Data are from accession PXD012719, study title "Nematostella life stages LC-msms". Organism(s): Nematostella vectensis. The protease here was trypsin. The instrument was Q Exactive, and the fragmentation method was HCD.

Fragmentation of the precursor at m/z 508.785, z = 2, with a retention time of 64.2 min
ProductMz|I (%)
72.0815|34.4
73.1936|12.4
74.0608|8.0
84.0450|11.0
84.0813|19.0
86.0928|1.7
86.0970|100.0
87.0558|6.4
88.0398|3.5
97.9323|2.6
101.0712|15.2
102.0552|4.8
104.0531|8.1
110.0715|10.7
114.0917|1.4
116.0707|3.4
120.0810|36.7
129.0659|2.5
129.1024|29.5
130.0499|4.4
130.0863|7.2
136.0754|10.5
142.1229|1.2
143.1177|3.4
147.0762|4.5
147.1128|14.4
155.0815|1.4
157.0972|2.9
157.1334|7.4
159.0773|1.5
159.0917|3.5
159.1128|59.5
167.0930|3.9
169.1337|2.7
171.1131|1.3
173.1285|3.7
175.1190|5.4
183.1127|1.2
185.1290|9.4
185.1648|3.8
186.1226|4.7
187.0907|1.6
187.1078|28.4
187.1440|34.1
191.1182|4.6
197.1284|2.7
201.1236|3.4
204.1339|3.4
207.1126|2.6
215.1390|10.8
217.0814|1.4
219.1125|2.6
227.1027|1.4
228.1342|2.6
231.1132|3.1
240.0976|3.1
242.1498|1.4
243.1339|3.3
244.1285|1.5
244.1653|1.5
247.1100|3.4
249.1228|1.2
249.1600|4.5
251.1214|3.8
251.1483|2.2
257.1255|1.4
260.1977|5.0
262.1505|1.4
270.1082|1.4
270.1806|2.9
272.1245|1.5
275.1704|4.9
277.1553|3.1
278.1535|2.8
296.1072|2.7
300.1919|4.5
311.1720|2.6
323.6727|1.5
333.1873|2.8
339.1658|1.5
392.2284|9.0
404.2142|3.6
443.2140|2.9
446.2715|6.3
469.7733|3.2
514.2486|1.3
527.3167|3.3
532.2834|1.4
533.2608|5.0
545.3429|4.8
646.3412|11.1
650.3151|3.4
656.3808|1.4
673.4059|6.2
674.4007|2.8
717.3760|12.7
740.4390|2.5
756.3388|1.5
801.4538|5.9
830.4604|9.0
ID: SVLALEEAGK [99%]
Mods: none
Elemental formula: C44H77N11O16
Bonds covered: 8 of 9
From protein: Enoyl reductase (ER) domain-containing protein (NEMVEDRAFT_v1g86996, A7RMP3)
Taxon: Nematostella vectensis
Cleavage: one end was not made by the enzyme
Order taken from the database: S1-V2
Fragment ions: {"y1+": 147.1128, "y2+": 204.1339, "y3+": 275.1704, "y4+": 404.2142, "y5+": 533.2608, "y6+": 646.3412, "y6++": 323.6727, "y7+": 717.3760, "y8+": 830.4604, "b2+": 187.1078, "b3+": 300.1919, "y1-H2O+": 129.1024, "y1-NH3+": 130.0863, "y2-H2O+": 186.1226, "a2+": 159.1128, "int AG-CO": 101.0712, "int AG": 129.0659, "int LA-CO": 157.1334, "int LA": 185.1290, "int LE-CO": 215.1390, "int LE": 243.1339, "int ALEE": 443.2140, "Imm-V": 72.0815, "Imm-E-H2O": 84.0450, "Imm-K-NH3": 84.0813, "Imm-L/I": 86.0970, "Imm-E": 102.0552}